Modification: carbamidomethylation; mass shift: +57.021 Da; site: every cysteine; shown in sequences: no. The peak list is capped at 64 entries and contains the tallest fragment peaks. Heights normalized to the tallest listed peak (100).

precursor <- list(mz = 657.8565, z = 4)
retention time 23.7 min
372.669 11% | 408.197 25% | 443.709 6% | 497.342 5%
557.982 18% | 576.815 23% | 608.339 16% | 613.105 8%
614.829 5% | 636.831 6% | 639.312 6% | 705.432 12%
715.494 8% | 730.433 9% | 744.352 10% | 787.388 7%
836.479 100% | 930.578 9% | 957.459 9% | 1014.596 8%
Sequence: SSKDSPAAAAAPDGATATKPKPPPIGPK
Certainty: 90%
Modified residues: none | Elemental formula: C115H190N32O38 | Theoretical neutral mass: 2627.3919 Da | Bond coverage: 7 of 27 | Measured neutral mass: 2627.397 Da | Peptide ends: one end was not made by the enzyme | Residues the ladder does not order: S1-A8, P12-D13, G14-K19, P20-K21, P22-K28
Peak assignments: 836.479: y17++ | 408.197: b9++ | 557.982: y17+++ | 705.432: y7+ | 744.352: b8+ | 930.578: y9+ | 730.433: y15++ | 957.459: b11+ | 443.709: b10++

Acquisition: The biological material was derived from Arabidopsis thaliana. Conditions of this sample: strain: Col-0; time: 2.5 weeks growth; medium: soil, 16 hour photoperiod. Cleavage enzyme: trypsin. Acquisition was done on Q Exactive.